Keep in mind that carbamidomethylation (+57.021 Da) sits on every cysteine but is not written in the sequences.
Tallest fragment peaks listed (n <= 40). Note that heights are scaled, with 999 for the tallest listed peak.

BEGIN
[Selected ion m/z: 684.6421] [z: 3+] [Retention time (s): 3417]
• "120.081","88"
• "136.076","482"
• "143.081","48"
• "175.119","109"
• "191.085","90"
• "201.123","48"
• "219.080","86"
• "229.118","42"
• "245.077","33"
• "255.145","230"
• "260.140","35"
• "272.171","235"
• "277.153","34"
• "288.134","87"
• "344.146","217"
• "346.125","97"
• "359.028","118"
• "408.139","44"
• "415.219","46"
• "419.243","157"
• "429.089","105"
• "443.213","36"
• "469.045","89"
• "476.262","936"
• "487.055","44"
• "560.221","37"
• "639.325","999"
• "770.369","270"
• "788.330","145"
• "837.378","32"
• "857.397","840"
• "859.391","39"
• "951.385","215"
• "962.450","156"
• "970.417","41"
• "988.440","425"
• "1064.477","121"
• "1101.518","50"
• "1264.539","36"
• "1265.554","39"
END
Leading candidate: LDDVTDEYLMSMYGFPR 99%
Calculated monoisotopic mass: 2050.9016 Da
Matched intensity: 88%
From protein: Putative nuclease HARBI1 (HARBI1, Q96MB7)
Location: 27-43
Taxon: Homo sapiens
Measured neutral mass: 2050.904 Da
Residues the ladder does not order: L1-D2, T5-E7
Marked peaks: 120.081 [immonium F], 136.076 [immonium Y], 175.119 [y(1)], 191.085 [internal MS-CO], 201.123 [a(2)], 219.080 [internal MS], 229.118 [b(2)], 245.077 [internal DE], 255.145 [y(2)-NH3], 272.171 [y(2)], 277.153 [internal YL], 344.146 [b(3)], 346.125 [internal TDE], 408.139 [internal DEY], 415.219 [a(4)], 419.243 [y(3)], 443.213 [b(4)], 476.262 [y(4)], 639.325 [y(5)], 770.369 [y(6)], 788.330 [b(7)], 857.397 [y(7)], 951.385 [b(8)], 988.440 [y(8)], 1064.477 [b(9)], 1101.518 [y(9)], 1264.539 [b(11)-H2O]

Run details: Sample source (organism): Homo sapiens. The digest was prepared with trypsin. Tandem mass spectra were obtained by HCD.